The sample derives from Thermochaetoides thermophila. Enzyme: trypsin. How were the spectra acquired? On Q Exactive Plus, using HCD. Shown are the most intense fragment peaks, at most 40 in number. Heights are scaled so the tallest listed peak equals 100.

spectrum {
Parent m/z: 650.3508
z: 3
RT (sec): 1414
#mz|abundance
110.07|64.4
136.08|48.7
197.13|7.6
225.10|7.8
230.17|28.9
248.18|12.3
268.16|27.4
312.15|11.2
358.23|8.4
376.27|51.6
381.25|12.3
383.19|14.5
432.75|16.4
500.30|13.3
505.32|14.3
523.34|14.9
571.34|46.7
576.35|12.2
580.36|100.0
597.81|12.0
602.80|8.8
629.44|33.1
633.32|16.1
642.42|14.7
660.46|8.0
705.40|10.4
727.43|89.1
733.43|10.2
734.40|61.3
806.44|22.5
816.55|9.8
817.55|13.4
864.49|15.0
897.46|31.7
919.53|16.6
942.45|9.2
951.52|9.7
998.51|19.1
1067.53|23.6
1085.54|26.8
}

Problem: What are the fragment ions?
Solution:
376.27 → y1
523.34 → y2
580.36 → y3
727.43 → y4
864.49 → y5
432.75 → y5 2+
951.52 → y6
358.23 → b1
500.30 → b3
571.34 → b4
734.40 → b5
897.46 → b6
998.51 → b7
1085.54 → b8
1067.53 → b8-H2O
602.80 → b9-H2O 2+
225.10 → internal SH
110.07 → immonium H
136.08 → immonium Y
230.17 → whole tag

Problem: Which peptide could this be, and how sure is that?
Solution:
1. (tmt)-QAAAYYTSHFGFK(tmt) (prob. 99%)

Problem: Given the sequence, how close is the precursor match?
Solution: The m/z calculates to 650.3489, so the error is +2.9 ppm.

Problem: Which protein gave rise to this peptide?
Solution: 4-hydroxyphenylpyruvate dioxygenase (CTHT_0002700, G0RZE7, Chaetomium thermophilum), residues 35 to 47.

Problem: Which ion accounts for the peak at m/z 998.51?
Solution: The ion b7 gives the peak at m/z 998.51; it corresponds to the first 7 residues (QAAAYYT), charge 1+.

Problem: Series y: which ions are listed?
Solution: y1, y2, y3, y4, y5 and y6.